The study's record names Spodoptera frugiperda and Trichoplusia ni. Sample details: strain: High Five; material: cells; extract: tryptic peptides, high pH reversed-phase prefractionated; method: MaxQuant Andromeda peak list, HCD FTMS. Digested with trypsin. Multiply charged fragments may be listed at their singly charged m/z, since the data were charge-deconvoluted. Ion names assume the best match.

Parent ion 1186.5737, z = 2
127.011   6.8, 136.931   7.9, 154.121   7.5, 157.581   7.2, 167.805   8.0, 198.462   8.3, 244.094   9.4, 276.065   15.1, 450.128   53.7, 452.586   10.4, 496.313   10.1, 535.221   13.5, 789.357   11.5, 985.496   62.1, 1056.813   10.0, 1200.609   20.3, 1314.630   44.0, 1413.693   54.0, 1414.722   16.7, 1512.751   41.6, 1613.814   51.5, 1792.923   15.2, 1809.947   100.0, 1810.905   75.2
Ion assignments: 985.50 (y8) | 1314.63 (y11) | 1413.69 (y12) | 1512.75 (y13) | 1613.81 (y14) | 1809.95 (y16) | 450.13 (b4) | 1792.92 (y16-NH3) | 276.07 (C(+57.02)D internal) | 496.31 (PVTVV internal)
Best hit: SSC(+57.02)DIPVTVVNSQPQEDIVER
Confidence in the match: 0.90
Modified residues: carbamidomethylation on C3; Formula: C98H162N28O38S; Monoisotopic mass: 2371.1326 Da; Precursor error: +0.1 ppm; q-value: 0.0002; From protein: Uncharacterized protein LOC113500911 (LOC113500911, A0A7E5WAG9); Residues: 372-392; Taxon: Trichoplusia ni; Measured neutral mass: 2371.133 Da